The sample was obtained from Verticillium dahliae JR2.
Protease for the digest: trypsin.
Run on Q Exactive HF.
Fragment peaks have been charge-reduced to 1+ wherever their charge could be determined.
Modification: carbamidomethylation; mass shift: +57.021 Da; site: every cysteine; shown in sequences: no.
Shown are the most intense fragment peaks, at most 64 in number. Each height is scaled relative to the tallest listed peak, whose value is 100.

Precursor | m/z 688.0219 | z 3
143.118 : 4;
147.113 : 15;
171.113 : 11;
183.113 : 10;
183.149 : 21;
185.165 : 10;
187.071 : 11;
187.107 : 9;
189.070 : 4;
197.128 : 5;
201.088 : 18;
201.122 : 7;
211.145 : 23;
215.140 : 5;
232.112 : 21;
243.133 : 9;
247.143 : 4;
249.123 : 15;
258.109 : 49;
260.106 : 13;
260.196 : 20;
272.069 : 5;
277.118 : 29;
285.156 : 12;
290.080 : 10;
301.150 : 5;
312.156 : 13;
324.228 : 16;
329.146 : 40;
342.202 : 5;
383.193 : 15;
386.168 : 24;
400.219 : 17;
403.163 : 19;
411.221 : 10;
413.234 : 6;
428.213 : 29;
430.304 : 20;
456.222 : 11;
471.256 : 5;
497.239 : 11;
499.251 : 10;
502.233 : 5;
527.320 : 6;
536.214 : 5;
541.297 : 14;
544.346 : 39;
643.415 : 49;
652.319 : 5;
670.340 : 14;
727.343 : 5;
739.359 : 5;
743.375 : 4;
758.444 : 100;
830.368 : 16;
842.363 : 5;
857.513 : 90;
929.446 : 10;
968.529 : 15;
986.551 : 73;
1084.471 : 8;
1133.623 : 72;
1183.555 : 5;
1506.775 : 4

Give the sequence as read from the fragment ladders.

Precursor m/z 688.0219, charge 3+, neutral mass 2061.044 Da.

Reading from the C-terminal end, the y series starts at water plus a proton (19.018):
y1 147.113: +128.095 = K
y2 260.196: +113.083 = L/I
y4 430.304: +170.108 = possibly A + V, or G + L/I
y5 544.346: +114.042 = N
y6 643.415: +99.069 = V
y7 758.444: +115.029 = D
y8 857.513: +99.069 = V
y9 986.551: +129.038 = E
y10 1133.623: +147.072 = F
From the final y ion to the full peptide (MH+): 928.43 = unidentified residues

In the b series, reading runs from the N-terminus and begins at a proton (1.007):
b ion 258.109: +257.102 = possibly A + W, or C(+57.02) + P, or E + Q
b ion 329.146: +71.037 = A
b ion 428.213: +99.067 = V
b ion 541.297: +113.084 = L/I
b ion 670.340: +129.043 = E
b ion 830.368: +160.028 = C(+57.02)
b ion 929.446: +99.078 = V

Sequence with mass gaps: (257.102 Da)AVLECVFEVDVN(170.108 Da)LK. L stands for leucine or isoleucine, which have the same mass.

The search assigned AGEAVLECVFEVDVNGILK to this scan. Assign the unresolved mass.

AGE accounts for the 257.102 gap (calc. 257.101).
GI accounts for the 170.108 gap (calc. 170.106).
The peptide's calculated mass is 2061.045 Da.

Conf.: high, 99%
Peak identities: internal-AV-CO at 143.12 | y1 at 147.11 | internal-AV at 171.11 | internal-GE at 187.07 | internal-EA at 201.09 | internal-LE-CO at 215.14 | internal-CV-CO at 232.11 | internal-LE at 243.13 | internal-VF at 247.14 | internal-FE-CO at 249.12 | b3 at 258.11 | internal-CV at 260.11 | y2 at 260.20 | internal-EC-H2O at 272.07 | internal-FE at 277.12 | internal-NGI at 285.16 | internal-EC at 290.08 | a4 at 301.15 | b4 at 329.15 | internal-VLE at 342.20 | internal-DVNG at 386.17 | a5 at 400.22 | internal-LEC at 403.16 | b5 at 428.21 | y4 at 430.30 | internal-VLEC at 502.23 | y5-NH3 at 527.32 | internal-ECVF at 536.21 | b6 at 541.30 | y5 at 544.35 | y6 at 643.42 | b7 at 670.34 | y7 at 758.44 | b8 at 830.37 | y8 at 857.51 | b9 at 929.45 | y9-H2O at 968.53 | y9 at 986.55 | y10 at 1133.62